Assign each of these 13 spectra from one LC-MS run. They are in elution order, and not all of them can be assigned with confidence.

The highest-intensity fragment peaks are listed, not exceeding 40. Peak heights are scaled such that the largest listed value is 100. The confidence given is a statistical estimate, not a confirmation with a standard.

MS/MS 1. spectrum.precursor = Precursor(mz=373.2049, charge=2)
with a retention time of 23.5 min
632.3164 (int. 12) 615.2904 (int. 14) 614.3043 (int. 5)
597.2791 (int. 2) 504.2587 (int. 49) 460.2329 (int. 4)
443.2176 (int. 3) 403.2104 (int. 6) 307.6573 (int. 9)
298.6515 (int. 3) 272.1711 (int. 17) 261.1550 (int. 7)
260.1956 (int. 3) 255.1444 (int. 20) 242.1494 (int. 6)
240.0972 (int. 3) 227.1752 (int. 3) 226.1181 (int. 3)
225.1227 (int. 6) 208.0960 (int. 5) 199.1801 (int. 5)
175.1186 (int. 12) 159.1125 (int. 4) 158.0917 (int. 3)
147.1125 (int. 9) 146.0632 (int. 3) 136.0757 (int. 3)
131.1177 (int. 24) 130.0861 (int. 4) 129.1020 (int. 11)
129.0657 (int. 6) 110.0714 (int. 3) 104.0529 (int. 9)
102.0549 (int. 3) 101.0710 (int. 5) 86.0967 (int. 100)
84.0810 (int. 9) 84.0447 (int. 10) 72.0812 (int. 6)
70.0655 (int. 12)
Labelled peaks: no ion series assigned
Peptide matches: unassigned

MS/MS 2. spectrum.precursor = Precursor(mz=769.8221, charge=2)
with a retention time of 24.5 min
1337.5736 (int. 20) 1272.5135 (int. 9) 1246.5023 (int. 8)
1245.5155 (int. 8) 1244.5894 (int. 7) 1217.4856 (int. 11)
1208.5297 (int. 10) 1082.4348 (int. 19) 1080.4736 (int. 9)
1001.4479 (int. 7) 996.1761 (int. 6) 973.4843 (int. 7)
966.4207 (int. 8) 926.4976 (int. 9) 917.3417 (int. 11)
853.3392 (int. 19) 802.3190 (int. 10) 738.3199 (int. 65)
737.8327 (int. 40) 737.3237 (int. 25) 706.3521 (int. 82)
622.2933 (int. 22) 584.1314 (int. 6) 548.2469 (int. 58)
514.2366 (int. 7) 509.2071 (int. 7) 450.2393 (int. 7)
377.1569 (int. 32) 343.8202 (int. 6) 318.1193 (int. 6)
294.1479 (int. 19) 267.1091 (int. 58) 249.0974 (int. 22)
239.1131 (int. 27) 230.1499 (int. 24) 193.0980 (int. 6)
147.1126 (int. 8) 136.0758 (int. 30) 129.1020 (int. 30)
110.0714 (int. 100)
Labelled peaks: no ion series assigned
Peptide matches: not identified

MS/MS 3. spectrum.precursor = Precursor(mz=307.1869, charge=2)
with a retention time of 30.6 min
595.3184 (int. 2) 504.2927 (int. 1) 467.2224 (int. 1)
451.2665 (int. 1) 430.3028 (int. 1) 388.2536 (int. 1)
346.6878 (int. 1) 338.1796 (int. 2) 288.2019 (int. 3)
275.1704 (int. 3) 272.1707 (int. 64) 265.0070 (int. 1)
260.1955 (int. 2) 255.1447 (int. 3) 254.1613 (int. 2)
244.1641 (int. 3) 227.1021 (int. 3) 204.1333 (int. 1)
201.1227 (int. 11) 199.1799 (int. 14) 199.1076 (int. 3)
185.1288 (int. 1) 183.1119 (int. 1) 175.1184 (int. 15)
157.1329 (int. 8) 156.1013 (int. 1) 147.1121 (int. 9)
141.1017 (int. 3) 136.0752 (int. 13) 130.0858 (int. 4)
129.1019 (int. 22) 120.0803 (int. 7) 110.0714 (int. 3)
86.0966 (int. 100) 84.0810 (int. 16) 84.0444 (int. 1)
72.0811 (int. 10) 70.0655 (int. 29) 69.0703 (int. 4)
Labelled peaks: no ion series assigned
Peptide matches: no peptide assigned

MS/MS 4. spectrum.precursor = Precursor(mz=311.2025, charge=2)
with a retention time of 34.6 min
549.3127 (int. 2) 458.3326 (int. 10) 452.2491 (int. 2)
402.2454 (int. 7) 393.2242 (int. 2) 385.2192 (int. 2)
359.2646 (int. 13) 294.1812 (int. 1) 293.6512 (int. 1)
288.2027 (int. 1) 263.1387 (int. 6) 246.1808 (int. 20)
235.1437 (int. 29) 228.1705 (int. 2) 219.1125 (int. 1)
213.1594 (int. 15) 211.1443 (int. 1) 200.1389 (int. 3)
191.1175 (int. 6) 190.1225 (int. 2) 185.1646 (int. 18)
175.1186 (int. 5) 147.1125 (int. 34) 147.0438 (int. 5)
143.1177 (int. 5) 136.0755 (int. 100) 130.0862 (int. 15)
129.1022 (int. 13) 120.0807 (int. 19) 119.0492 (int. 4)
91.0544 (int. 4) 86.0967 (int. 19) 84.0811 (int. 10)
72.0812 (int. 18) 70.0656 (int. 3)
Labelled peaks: no ion series assigned
Peptide matches: not identified

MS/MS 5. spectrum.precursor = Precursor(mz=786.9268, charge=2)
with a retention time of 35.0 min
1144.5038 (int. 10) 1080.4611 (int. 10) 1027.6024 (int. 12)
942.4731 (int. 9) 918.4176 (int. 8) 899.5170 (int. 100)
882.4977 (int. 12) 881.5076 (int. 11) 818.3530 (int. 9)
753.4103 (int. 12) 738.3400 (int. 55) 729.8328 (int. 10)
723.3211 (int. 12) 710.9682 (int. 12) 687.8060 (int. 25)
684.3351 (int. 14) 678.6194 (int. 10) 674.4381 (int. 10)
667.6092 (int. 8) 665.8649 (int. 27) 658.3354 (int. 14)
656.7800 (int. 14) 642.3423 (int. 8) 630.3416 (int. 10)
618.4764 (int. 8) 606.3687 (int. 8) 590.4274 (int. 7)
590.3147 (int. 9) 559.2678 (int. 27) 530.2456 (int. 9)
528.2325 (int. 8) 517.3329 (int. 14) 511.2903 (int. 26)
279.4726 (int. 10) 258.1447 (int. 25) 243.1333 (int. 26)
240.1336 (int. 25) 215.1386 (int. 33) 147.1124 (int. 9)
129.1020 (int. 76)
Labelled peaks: {"y(1)-H2O": 129.1020, "y(1)": 147.1124, "a(2)": 215.1386, "b(2)": 243.1333, "y(2)-H2O": 258.1447, "y(4)": 517.3329, "b(5)-H2O": 528.2325, "y(12)(2+)": 665.8649, "y(8)-H2O": 881.5076, "y(8)-NH3": 882.4977, "y(8)": 899.5170, "y(9)": 1027.6024}
Peptide matches:
- IESSEKPLGDKLEK - 0.90
Chemical formula: C68H117N17O25 | Matched intensity: 48% | Order not fixed by the main ion series: I1-E2, S3-E5, P7-D10, K11-E13

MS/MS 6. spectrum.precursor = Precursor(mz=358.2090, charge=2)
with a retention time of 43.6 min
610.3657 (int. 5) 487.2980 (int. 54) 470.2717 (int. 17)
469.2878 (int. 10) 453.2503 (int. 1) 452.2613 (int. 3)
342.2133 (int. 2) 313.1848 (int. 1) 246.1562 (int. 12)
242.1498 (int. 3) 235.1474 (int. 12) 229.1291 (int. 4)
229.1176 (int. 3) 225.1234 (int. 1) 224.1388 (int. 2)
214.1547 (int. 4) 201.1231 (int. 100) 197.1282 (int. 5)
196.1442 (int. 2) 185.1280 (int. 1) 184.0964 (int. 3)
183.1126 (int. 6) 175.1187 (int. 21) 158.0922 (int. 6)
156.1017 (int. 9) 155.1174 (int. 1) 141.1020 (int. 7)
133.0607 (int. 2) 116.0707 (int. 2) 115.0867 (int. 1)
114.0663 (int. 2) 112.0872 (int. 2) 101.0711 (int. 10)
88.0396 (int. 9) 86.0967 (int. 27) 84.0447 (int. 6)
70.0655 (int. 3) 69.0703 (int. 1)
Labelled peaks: no ion series assigned
Peptide matches: no confident match

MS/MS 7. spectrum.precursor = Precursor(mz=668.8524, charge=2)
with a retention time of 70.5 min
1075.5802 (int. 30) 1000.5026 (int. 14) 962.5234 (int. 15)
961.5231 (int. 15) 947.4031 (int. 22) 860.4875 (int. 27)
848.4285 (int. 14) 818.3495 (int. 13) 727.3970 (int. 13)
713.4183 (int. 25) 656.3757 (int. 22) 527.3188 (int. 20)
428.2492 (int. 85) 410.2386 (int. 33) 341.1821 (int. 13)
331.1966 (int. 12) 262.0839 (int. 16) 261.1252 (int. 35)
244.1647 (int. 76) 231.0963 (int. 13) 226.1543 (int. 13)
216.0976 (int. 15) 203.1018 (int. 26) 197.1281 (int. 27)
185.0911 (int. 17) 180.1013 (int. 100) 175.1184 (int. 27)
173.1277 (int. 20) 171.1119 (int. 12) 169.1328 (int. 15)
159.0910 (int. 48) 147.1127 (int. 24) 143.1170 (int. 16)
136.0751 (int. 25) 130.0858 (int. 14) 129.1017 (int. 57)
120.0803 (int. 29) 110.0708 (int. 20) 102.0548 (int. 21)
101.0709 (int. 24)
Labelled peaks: no ion series assigned
Peptide matches: unidentified

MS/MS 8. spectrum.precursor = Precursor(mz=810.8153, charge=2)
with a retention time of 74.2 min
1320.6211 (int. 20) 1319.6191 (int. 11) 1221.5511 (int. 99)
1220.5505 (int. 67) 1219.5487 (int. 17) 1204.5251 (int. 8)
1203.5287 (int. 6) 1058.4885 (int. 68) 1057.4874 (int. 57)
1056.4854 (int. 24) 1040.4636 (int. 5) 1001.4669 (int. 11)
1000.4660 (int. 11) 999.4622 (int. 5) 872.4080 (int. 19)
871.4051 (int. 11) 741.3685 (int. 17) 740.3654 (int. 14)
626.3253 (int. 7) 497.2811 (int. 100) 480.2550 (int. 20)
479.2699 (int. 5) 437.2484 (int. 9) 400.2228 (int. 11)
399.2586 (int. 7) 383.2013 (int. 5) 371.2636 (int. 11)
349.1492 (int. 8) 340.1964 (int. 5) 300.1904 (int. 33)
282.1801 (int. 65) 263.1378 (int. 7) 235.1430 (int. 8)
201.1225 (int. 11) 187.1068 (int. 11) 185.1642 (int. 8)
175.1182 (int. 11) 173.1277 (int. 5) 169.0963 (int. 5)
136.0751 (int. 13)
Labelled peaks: no ion series assigned
Peptide matches: no confident match
Some peaks fit a peptide that may have been co-isolated: VSLVYGQMNEPPGAR (2+), giving y(1) 175.1182, b(2) 187.1068, b(3) 300.1904, b(4) 399.2586, y(5) 497.2811, y(6) 626.3253, y(7) 740.3654, y(8) 871.4051, y(9) 999.4622, y(10) 1056.4854, y(11) 1219.5487

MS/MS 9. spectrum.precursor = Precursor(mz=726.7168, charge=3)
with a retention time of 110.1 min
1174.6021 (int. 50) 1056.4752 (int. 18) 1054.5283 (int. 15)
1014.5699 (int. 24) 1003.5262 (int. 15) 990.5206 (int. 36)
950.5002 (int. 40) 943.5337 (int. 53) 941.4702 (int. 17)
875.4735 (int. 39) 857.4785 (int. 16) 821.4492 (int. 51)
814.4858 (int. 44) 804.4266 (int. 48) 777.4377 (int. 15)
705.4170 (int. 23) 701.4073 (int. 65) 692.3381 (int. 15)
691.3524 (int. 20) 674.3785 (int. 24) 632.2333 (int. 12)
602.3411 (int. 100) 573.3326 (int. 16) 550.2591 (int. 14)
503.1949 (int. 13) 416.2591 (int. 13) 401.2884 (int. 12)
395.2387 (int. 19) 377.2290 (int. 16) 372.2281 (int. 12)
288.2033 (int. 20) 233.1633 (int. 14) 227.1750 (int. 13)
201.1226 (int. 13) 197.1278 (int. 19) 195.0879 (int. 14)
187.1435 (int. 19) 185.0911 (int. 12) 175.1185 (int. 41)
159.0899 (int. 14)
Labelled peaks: no ion series assigned
Peptide matches: no peptide assigned

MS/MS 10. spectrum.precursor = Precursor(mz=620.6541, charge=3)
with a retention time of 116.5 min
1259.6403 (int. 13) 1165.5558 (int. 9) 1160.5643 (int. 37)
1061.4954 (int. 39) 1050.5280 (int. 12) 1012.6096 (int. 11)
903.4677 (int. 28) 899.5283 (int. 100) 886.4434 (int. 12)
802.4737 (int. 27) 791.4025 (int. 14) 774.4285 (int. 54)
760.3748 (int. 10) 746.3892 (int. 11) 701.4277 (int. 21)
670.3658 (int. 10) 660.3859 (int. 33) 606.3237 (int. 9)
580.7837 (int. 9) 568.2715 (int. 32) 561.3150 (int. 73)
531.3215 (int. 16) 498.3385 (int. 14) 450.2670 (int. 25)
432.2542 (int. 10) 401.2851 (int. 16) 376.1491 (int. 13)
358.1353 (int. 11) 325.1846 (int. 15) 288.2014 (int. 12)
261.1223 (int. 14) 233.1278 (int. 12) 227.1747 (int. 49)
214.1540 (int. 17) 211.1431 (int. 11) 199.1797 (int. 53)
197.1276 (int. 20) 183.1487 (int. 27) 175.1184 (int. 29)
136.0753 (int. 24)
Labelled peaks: {"y(1)": 175.1184, "y(2)": 288.2014, "y(3)": 401.2851, "y(4)": 561.3150, "y(6)": 791.4025}
Peptide matches:
- VIASC(cam)VSKHSETC(cam)LIR - 0.70
- something else - 0.30
Looks chimeric with: LLLPTGLVGLSR (2+), giving b(2) 227.1747, y(4) 432.2542, y(5) 531.3215, y(7) 701.4277, y(8) 802.4737, y(9) 899.5283, y(10) 1012.6096

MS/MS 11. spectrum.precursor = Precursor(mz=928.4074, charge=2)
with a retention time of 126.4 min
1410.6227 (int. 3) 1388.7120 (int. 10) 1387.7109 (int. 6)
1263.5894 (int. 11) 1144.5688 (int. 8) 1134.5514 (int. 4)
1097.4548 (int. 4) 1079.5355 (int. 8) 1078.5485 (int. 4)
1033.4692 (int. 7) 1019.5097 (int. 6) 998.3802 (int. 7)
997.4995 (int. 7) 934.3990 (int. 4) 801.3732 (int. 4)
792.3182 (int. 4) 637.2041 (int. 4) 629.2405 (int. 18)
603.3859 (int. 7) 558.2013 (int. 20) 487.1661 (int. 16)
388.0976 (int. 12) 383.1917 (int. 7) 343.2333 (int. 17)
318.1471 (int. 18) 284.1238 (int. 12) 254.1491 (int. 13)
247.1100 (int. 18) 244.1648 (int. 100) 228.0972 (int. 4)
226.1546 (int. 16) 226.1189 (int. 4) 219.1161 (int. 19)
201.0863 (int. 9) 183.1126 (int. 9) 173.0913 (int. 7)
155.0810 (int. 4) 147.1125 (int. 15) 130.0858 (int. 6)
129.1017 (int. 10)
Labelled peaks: no ion series assigned
Peptide matches: unknown

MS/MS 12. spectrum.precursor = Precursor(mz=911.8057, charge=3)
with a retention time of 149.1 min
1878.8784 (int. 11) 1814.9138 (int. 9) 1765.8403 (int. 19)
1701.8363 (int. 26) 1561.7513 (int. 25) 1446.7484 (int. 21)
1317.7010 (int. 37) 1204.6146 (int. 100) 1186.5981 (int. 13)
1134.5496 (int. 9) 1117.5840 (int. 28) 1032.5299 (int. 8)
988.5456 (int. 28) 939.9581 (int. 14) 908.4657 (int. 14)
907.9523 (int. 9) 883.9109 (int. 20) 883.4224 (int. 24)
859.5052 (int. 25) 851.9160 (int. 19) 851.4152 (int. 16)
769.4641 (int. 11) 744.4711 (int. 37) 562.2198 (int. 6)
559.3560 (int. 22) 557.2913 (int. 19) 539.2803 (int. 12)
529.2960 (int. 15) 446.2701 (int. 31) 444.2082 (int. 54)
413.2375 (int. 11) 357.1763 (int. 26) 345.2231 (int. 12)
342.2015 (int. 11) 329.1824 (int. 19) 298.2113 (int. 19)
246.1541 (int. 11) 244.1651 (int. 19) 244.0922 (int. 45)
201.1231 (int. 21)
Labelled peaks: no ion series assigned
Peptide matches: no confident match

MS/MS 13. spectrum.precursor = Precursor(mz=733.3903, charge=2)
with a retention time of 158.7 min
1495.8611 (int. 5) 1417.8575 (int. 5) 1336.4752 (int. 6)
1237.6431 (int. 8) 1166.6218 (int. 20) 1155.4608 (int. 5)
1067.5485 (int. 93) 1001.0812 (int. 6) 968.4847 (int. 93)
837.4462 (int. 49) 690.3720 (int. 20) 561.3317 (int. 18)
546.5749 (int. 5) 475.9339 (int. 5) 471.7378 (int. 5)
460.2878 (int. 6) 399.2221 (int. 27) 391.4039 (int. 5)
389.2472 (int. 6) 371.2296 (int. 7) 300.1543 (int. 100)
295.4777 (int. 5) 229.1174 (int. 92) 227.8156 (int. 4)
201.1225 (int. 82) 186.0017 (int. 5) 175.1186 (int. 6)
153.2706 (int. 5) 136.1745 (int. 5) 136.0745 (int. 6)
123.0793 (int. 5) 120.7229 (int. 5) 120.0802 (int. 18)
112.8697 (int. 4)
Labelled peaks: no ion series assigned
Peptide matches: unidentified

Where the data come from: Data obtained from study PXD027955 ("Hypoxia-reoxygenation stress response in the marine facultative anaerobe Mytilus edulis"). The sample was sourced from Mytilus edulis. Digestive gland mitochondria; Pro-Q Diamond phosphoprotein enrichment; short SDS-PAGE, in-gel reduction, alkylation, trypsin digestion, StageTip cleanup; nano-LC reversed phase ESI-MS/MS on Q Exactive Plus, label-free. Conditions of this sample: material: digestive gland mitochondria; extract: phosphoprotein enrichment; treatment: hypoxia-reoxygenation (10 min anoxia, 15 min reoxygenation). The proteins were cleaved with trypsin.